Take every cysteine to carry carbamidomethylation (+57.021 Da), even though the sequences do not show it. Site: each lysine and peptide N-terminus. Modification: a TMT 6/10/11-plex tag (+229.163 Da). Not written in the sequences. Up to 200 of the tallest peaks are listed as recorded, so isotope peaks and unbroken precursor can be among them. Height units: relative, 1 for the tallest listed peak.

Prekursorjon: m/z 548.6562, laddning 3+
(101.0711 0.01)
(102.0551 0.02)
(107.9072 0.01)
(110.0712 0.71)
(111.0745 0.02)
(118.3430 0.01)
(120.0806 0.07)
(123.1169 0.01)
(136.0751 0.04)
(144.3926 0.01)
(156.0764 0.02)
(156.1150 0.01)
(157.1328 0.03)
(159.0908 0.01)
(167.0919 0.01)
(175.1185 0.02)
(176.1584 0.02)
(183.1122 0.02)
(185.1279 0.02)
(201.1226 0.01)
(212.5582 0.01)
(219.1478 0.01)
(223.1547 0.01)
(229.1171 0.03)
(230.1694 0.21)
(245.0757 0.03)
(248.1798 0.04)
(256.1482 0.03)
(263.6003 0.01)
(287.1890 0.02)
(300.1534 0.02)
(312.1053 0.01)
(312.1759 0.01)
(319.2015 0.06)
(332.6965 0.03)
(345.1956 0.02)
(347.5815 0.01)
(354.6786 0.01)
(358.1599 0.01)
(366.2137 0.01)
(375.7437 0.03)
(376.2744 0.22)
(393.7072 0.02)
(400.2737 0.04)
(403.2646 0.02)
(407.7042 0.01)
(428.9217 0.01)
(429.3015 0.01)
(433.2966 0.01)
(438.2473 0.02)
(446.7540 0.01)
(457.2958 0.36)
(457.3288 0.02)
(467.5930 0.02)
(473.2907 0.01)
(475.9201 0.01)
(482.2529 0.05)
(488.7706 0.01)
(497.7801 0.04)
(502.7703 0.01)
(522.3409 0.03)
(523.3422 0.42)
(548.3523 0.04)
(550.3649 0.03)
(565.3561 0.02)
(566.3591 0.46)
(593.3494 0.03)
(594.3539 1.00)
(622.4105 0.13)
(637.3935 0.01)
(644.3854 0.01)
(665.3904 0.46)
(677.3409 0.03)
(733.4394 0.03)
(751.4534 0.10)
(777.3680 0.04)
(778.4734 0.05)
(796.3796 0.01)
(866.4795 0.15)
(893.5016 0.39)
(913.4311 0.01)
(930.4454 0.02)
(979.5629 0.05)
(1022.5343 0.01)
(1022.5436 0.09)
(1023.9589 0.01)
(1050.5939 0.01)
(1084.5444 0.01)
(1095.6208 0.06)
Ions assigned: 376.2744 y1, 523.3422 y2, 622.4105 y3, 751.4534 y4, 866.4795 y5, 979.5629 y6, 1050.5939 y7, 287.1890 b1, 400.2737 b2, 457.2958 b3, 594.3539 b4, 665.3904 b5, 778.4734 b6, 893.5016 b7, 1022.5436 b8, 733.4394 y4-H2O, 438.2473 b7-H2O^2, 502.7703 b8-H2O^2, 429.3015 a3, 566.3591 a4, 637.3935 a5, 157.1328 int AL-CO, 185.1279 int AL, 201.1226 int LD-CO, 229.1171 int LD, 245.0757 int DE, 300.1534 int ALD, 358.1599 int LDE, 102.0551 imm(E), 110.0712 imm(H), 120.0806 imm(F), 230.1694 intact tag, 111.0745 imm(H) isotope
Peptide call: GLGHALDEVFK [99%]
Elemental formula: C70[13C]8H124N16[15N]2O20; Calculated mass: 1642.9448 Da; Precursor mass error: +1.2 ppm; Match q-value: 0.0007; Protein: VWFA domain-containing protein (NEMVEDRAFT_v1g226014, A8DWJ1); Protein's organism: Nematostella vectensis; Order taken from the database: none

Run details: Taxon: Nematostella vectensis. The study defines the extracellular matrix proteome (matrisome) of the sea anemone Nematostella vectensis and how it changes across life stages. Decellularized mesoglea from planula larvae (3 dpf), primary polyps (10 dpf) and adults was analysed in biological triplicates by TMT9plex quantitative proteomics with high pH fractionation. Experimental condition: material: decellularized mesoglea (extracellular matrix). Proteolytic enzyme: trypsin. Instrument: Q Exactive.